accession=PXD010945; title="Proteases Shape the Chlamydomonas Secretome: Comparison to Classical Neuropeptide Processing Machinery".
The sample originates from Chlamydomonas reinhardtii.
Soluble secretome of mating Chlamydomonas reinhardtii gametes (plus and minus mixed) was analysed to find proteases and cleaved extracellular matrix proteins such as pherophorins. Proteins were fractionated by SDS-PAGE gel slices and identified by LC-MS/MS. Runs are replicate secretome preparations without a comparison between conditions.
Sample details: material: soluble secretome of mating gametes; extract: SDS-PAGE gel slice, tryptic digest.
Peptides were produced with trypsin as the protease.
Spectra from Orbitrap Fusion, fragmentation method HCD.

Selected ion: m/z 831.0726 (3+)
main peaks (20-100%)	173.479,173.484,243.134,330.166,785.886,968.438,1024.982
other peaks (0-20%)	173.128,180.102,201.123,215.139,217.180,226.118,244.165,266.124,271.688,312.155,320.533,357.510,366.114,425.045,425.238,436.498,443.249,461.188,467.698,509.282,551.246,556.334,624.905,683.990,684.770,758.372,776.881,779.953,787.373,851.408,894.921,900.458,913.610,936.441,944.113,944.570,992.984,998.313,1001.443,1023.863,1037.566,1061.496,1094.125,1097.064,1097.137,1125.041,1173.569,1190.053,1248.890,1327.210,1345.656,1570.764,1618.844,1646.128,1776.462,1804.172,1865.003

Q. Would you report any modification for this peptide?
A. Yes (oxidation on M6).

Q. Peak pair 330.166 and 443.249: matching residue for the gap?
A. Between the peaks lies a gap of 113.083, matching leucine or isoleucine (L/I), for which the residue mass is 113.084.

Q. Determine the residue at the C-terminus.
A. K = lysine.

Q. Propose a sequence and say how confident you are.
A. IESILM[Oxidation]SMPQTASWLYDHQPK (98%)

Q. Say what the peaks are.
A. y13++ 785.886, y17++ 1024.982, y16++ 968.438, b2+ 243.134, b3+ 330.166, a2+ 215.139, y15++ 894.921, b3-H2O+ 312.155, internal SI-CO 173.128, y19++ 1125.041, y11+ 1345.656, b4-H2O+ 425.238, internal PQ 226.118, y4+ 509.282, y2+ 244.165, b4+ 443.249, y7+ 900.458, y16-CH4SO++ 936.441, b5+ 556.334, y14++ 851.408, y6+ 787.373, y13-H2O++ 776.881, y17-CH4SO++ 992.984, y9+ 1173.569, internal SI 201.123, y13+ 1570.764, internal M[Oxidation]SM 366.114, internal HQ 266.124